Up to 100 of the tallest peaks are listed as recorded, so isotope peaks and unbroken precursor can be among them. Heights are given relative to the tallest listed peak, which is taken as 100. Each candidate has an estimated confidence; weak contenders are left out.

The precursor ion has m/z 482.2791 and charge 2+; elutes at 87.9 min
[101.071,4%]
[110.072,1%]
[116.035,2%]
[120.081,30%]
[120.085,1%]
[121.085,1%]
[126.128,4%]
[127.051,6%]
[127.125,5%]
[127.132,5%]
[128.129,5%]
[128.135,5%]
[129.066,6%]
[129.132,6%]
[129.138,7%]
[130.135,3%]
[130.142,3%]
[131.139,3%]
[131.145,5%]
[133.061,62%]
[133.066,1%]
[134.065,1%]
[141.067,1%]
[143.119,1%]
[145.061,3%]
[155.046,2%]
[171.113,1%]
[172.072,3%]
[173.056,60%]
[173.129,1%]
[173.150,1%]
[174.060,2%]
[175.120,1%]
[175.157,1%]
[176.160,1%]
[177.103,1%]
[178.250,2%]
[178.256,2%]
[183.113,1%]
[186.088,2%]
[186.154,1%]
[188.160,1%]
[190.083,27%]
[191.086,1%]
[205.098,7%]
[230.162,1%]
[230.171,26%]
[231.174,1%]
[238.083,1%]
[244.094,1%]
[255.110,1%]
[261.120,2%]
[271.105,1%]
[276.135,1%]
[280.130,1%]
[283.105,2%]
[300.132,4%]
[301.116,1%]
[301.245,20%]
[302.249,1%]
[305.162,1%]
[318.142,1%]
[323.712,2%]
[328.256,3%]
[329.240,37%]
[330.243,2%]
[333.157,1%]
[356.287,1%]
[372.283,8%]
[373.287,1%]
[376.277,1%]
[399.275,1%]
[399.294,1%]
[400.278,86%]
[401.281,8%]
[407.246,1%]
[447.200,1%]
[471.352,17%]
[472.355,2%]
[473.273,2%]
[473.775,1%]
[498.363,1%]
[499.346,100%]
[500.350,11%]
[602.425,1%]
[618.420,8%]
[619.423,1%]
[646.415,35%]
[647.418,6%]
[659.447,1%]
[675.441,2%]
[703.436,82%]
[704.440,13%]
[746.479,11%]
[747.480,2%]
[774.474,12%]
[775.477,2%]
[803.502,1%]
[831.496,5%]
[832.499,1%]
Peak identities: 133.061 is y1 +N | 190.083 is y2 +G | 261.120 is y3 +A | 318.142 is y4 +G | 329.240 is b1 +[TMT6plex]-V | 400.278 is b2 +A | 499.346 is b3 +V | 646.415 is b4 +F | 703.436 is b5 +G | 774.474 is b6 +A | 831.496 is b7 +G | 116.035 is y1-17 | 172.072 is y2-18 | 173.056 is y2-17 | 244.094 is y3-17 | 300.132 is y4-18 | 301.116 is y4-17 | 301.245 is a1 | 372.283 is a2 | 471.352 is a3 | 618.420 is a4 | 675.441 is a5 | 746.479 is a6 | 803.502 is a7 | 473.273 is parent-18^2+ | 101.071 is int. GA-28 | 129.066 is int. GA | 143.119 is int. AV-28 | 171.113 is int. AV | 177.103 is int. FG-28 | 186.088 is int. GAG | 205.098 is int. FG | 276.135 is int. FGA | 333.157 is int. FGAG | 120.081 is immonium F | 230.171 is whole tag | 126.128 is reporter | 127.125 is reporter | 127.132 is reporter | 128.129 is reporter | 128.135 is reporter | 129.132 is reporter | 129.138 is reporter | 130.135 is reporter | 130.142 is reporter | 131.139 is reporter | 131.145 is reporter | 121.085 is immonium F M+1 | 134.065 is y1 M+1 | 174.060 is y2-17 M+1 | 191.086 is y2 M+1 | 231.174 is whole tag M+1 | 302.249 is a1 M+1 | 330.243 is b1 M+1 | 373.287 is a2 M+1 | 401.281 is b2 M+1 | 472.355 is a3 M+1 | 473.775 is parent-18^2+ M+1 | 500.350 is b3 M+1 | 619.423 is a4 M+1 | 647.418 is b4 M+1 | 704.440 is b5 M+1 | 747.480 is a6 M+1 | 775.477 is b6 M+1 | 832.499 is b7 M+1
First choice: [TMT6plex]-VAVFGAGN (0.99)
Elemental formula: C41[13C]4H71N10[15N]O12
Calculated monoisotopic mass: 962.5388 Da
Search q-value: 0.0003
Protein match: Glutamate synthase (NADPH), homotetrameric (Dhaf_3501, B8FQ58)
Taxon: Desulfitobacterium hafniense
Neutral mass: 962.544 Da
Peptide ends: one end was not made by the enzyme

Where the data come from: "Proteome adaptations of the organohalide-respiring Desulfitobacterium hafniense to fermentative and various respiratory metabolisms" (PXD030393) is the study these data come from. The sample is from Desulfitobacterium hafniense DCB-2. Proteolytic enzyme: trypsin. Which instrument and fragmentation? Orbitrap Fusion Lumos and HCD.